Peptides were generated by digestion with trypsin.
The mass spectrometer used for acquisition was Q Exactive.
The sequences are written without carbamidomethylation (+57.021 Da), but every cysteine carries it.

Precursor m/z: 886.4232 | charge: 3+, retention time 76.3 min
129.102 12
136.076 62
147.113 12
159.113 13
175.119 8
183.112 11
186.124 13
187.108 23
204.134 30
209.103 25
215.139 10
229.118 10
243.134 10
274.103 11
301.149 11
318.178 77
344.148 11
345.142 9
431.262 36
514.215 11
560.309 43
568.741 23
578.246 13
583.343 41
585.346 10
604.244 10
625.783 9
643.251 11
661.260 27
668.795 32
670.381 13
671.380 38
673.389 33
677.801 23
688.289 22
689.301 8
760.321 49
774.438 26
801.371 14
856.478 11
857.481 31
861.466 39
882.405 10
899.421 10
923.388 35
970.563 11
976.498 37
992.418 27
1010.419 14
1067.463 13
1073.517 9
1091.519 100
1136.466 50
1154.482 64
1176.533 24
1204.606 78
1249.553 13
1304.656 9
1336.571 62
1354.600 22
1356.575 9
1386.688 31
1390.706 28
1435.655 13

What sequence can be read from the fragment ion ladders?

Precursor m/z 886.4232 at 3+ works out to 2656.248 Da neutral mass.

y ladder from the C-terminus, baseline water + proton = 19.018:
y1 147.113: +128.095 = K
y2 204.134: +57.021 = G
y3 318.178: +114.044 = N
y4 431.262: +113.084 = L/I
y5 560.309: +129.047 = E
y6 673.389: +113.080 = L/I
y7 774.438: +101.049 = T
y8 861.466: +87.028 = S
y9 976.498: +115.032 = D
y10 1091.519: +115.021 = D
y11 1204.606: +113.087 = L/I
y13 1390.706: +186.100 = a gap that fits S + V (order open)
From the final y ion to the whole peptide (MH+): 1266.55 = a stretch of undetermined residues

Beginning at a proton (1.007), read the b ions from the N-terminus:
b ion 604.244: +603.237 = a stretch of undetermined residues
b ion 661.260: +57.016 = G
b ion 760.321: +99.061 = V
b ion 923.388: +163.067 = Y
b ion 1010.419: +87.031 = S
b ion 1154.482: +144.063 = a gap that fits G + S (order open)
b ion 1354.600: +200.118 = a gap that fits L/I + S, or T + V (order open)

Joining the ladders at b 1154.482 and y 1390.706: 113.07 = L/I
Joining the ladders at b 1354.600 and y 1390.706: 87.04 = S
Joining the ladders at b 1354.600 and y 1204.606: 99.06 = V

These singly charged ions give only part of the sequence: <gap 603.237>GVYS<gap 144.063>LSVLDDSTLELNGK. L is written for L/I.

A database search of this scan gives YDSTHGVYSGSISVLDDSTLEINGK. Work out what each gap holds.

YDSTH accounts for the 603.237 gap (calc. 603.229).
GS accounts for the 144.063 gap (calc. 144.053).
Its calculated mass is 2656.250 Da, and the precursor gives 2656.248.

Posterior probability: 0.99
Ions assigned: y1 = 147.113, y2 = 204.134, y3 = 318.178, y4 = 431.262, y5 = 560.309, y6 = 673.389, y7 = 774.438, y8 = 861.466, y9 = 976.498, y10 = 1091.519, y11 = 1204.606, y13 = 1390.706, b5 = 604.244, b6 = 661.260, b7 = 760.321, b8 = 923.388, b9 = 1010.419, b11 = 1154.482, b13 = 1354.600, b13^2 = 677.801, y1-18 = 129.102, y2-18 = 186.124, y2-17 = 187.108, y3-17 = 301.149, y10-18 = 1073.517, b6-18 = 643.251, b9-18 = 992.418, b11-18 = 1136.466, b11-18^2 = 568.741, b12-18 = 1249.553, b13-18 = 1336.571, b13-18^2 = 668.795, b14-18 = 1435.655, TL internal = 215.139, LD internal = 229.118, LE internal = 243.134, LDD internal = 344.148, immonium Y = 136.076